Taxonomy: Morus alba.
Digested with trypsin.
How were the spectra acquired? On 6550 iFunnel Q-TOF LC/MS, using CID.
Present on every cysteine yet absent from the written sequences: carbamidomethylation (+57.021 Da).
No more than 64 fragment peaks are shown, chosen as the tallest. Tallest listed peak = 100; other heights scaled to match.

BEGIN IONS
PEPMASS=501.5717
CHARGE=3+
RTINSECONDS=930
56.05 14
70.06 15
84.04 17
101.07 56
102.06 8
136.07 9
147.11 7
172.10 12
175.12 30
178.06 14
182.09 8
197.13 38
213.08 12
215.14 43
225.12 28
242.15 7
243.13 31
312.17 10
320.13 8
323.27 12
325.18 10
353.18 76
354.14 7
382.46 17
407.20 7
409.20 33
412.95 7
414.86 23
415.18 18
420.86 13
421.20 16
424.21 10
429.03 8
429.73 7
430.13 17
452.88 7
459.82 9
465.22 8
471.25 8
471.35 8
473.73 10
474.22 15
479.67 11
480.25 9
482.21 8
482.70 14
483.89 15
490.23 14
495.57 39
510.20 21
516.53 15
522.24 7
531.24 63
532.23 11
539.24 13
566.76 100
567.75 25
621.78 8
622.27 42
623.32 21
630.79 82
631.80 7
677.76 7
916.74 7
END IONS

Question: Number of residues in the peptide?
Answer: Residues: 13.

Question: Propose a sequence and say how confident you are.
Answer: ELQADEGHPDVHR [secure, 99%]

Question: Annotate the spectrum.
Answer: Imm-P at 70.06 | Imm-Q at 101.07 | a(1) at 102.06 | y(1) at 175.12 | a(2) at 215.14 | b(2)-18 at 225.12 | int(LQ) at 242.15 | b(2) at 243.13 | y(5)^2+ at 312.17 | b(3)-18 at 353.18 | y(7)^2+ at 409.20 | y(11)^3+ at 420.86 | y(11)^3+ 13C at 421.20 | b(4)-18 at 424.21 | y(8)-17^2+ at 465.22 | y(8)^2+ at 473.73 | prec-18^3+ at 495.57 | y(9)-18^2+ at 522.24 | y(9)^2+ at 531.24 | b(5)-18 at 539.24 | y(10)^2+ at 566.76 | y(11)-18^2+ at 621.78 | y(11)-17^2+ at 622.27 | y(5) at 623.32 | y(11)^2+ at 630.79